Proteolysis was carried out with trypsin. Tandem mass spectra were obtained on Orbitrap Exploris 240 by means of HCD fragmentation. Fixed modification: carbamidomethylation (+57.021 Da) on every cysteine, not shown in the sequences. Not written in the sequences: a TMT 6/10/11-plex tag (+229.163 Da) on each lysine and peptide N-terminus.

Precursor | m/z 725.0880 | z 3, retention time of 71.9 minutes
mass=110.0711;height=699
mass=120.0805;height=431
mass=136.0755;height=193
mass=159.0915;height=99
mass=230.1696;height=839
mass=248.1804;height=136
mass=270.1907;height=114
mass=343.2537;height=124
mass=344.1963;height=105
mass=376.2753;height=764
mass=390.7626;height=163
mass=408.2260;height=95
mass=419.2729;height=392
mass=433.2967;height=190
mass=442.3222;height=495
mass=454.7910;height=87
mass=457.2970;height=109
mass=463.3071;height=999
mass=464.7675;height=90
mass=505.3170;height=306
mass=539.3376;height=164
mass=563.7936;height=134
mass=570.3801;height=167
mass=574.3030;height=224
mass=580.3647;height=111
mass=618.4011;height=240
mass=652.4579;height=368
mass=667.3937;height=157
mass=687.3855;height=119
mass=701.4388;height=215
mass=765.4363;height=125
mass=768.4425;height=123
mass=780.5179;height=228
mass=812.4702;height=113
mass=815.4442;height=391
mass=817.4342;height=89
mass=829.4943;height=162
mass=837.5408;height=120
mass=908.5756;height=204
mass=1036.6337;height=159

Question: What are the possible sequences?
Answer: IVPLQGAQMLQM[Oxidation]LEK (confidence 98%)

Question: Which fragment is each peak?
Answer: 230.1696 whole tag; 343.2537 b1; 376.2753 y1; 442.3222 b2; 505.3170 y2; 618.4011 y3; 652.4579 b4; 701.4388 y4-CH4SO; 765.4363 y4; 780.5179 b5; 829.4943 y5-CH4SO; 837.5408 b6; 908.5756 b7; 1036.6337 b8

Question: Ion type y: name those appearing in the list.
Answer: y1, y2, y3 and y4.